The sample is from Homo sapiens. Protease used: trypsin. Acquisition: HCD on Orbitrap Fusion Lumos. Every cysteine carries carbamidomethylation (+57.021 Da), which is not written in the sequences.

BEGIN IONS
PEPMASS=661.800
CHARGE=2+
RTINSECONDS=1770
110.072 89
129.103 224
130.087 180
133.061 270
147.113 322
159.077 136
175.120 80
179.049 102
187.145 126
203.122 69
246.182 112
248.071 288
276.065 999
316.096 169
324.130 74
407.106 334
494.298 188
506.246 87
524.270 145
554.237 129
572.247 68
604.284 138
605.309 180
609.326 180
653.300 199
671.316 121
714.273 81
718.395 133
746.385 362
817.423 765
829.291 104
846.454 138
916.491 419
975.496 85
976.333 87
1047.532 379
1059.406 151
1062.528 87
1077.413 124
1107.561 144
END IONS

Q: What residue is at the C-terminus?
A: Lysine (K).

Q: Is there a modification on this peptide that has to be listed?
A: Yes, specifically deamidation on N1.

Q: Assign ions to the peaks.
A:
147.113  y1
246.182  y2
494.298  y4
609.326  y5
746.385  y6
817.423  y7
916.491  y8
1047.532  y9
524.270  y9^2+
604.284  y10^2+
276.065  b2
407.106  b3
714.273  b6
829.291  b7
1077.413  b9
129.103  y1-H2O
130.087  y1-NH3
1059.406  b9-H2O
248.071  a2
324.130  internal AHD
110.072  Imm-H

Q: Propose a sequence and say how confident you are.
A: N[+0.9840]CMVAHDFTVK
Assignment confidence: 0.99